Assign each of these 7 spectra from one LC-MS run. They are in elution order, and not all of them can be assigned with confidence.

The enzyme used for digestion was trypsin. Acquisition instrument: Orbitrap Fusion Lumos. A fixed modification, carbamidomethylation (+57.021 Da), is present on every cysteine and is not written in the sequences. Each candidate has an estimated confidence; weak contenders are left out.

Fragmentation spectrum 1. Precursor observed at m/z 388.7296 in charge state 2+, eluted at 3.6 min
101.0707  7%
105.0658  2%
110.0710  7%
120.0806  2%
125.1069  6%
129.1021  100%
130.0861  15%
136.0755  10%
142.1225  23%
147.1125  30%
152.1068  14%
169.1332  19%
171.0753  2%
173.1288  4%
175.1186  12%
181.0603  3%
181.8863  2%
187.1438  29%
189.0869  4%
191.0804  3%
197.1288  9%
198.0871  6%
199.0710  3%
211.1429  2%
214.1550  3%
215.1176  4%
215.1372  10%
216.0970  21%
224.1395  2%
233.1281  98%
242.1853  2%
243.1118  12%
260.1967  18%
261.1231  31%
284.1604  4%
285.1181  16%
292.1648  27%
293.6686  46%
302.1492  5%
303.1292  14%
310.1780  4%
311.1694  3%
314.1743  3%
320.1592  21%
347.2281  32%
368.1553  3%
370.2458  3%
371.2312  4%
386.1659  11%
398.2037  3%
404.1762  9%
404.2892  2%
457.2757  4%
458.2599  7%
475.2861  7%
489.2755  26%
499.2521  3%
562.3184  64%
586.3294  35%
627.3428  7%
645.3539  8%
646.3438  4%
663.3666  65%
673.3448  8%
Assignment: LTSQSLK
Confidence in the match: high, 98%
Error: +0.9 ppm
Intensity explained: 47%
Fragment ions: 147.11 y1; 260.20 y2; 347.23 y3; 475.29 y4; 562.32 y5; 663.37 y6; 215.14 b2; 129.10 y1-H2O; 130.09 y1-NH3; 242.19 y2-H2O; 457.28 y4-H2O; 458.26 y4-NH3; 645.35 y6-H2O; 646.34 y6-NH3; 197.13 b2-H2O; 284.16 b3-H2O; 499.25 b5-H2O; 187.14 a2; 285.12 int SQS-H2O; 303.13 int SQS; 404.18 int TSQS; 101.07 immonium Q

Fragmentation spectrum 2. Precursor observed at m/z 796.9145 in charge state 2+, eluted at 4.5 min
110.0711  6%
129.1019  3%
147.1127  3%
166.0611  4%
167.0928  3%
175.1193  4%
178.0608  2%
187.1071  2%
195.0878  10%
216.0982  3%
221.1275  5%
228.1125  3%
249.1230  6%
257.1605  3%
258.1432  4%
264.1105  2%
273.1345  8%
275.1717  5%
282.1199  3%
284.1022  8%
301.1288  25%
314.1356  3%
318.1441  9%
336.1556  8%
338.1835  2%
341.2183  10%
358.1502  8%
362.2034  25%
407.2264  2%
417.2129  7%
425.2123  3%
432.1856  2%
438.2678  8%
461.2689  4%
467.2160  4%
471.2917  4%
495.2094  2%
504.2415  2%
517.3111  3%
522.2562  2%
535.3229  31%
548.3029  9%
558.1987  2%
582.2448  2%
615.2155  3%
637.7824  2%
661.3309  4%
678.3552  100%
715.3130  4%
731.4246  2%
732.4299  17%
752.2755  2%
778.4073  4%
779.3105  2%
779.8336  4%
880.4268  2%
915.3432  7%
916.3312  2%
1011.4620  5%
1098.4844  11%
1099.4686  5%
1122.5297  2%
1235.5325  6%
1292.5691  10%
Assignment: unknown
Several fragments fit a peptide of similar m/z: YHGHSMSDPGVSYR [z=2] - 175.12 y1; 301.13 b2; 338.18 y2; 358.15 b3; 425.21 y3; 495.21 b4; 582.24 b5; 678.36 y6; 915.34 b8; 1011.46 y9; 1098.48 y10; 1292.57 y12

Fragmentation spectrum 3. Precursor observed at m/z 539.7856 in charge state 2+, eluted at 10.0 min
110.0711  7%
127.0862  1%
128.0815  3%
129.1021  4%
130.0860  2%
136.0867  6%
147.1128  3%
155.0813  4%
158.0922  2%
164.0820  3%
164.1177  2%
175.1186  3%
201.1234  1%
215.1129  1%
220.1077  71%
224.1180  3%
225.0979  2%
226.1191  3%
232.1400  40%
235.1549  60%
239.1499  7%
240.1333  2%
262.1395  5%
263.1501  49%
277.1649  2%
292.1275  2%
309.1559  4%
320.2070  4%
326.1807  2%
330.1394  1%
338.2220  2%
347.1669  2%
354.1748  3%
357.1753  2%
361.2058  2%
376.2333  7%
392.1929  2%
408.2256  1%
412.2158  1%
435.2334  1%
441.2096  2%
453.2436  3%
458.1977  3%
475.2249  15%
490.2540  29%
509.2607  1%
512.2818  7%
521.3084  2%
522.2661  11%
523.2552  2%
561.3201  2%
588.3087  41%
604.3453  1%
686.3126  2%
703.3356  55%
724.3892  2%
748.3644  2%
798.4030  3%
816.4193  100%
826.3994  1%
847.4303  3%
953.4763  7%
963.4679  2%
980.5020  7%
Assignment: none found

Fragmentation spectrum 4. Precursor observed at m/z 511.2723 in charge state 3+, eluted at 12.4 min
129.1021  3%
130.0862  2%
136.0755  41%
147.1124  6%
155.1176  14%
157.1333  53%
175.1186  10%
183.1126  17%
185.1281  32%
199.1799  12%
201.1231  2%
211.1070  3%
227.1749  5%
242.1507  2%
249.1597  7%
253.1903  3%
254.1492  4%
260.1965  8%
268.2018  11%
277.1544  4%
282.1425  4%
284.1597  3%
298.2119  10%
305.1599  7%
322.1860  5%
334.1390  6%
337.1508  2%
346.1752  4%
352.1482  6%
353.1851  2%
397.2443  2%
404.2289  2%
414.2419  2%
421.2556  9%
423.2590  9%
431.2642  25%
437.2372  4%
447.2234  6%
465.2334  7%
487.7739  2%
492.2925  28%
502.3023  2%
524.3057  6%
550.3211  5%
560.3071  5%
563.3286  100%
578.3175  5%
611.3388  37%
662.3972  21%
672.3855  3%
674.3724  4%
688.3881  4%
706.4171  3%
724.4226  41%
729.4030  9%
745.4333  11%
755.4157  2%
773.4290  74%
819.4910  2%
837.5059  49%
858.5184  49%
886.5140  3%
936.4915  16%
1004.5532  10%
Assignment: no peptide assigned

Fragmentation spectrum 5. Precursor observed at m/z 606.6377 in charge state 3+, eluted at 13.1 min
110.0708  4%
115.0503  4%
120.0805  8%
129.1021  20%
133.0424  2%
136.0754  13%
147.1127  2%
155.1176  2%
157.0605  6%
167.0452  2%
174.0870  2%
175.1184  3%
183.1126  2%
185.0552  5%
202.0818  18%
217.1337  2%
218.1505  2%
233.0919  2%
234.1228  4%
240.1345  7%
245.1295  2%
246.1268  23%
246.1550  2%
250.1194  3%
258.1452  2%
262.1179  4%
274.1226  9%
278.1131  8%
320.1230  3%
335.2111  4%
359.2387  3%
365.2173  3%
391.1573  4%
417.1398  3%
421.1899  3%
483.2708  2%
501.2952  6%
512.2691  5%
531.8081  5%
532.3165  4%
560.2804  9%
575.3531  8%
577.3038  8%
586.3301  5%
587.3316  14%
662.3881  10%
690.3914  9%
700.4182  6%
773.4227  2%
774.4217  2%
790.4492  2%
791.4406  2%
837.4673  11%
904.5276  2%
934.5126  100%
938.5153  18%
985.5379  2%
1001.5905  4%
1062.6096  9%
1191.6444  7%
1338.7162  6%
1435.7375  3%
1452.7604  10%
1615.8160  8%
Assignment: unknown

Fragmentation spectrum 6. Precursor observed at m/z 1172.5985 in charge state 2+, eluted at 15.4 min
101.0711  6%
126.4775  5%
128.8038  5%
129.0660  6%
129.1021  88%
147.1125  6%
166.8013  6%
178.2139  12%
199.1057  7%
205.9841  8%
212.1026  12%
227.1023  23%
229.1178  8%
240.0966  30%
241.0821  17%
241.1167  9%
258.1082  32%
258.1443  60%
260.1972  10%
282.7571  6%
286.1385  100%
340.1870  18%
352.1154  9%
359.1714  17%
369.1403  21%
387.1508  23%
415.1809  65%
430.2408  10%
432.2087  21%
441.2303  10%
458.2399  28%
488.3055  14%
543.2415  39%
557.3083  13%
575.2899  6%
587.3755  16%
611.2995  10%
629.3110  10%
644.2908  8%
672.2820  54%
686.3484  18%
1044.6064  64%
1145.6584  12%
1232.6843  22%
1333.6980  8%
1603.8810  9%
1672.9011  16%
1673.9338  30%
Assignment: unassigned

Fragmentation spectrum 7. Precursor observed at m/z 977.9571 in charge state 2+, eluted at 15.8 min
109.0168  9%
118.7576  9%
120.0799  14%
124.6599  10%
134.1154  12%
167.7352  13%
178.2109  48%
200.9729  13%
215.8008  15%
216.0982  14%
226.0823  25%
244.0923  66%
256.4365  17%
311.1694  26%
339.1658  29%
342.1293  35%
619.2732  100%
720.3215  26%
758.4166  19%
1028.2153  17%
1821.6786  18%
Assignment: ENIQVFDFELTPEDMK
Confidence in the match: low, 60%
Fragment ions: 619.27 y5; 720.32 y6; 244.09 b2; 226.08 b2-H2O; 339.17 b3-H2O; 216.10 a2; 342.13 int PED; 120.08 immonium F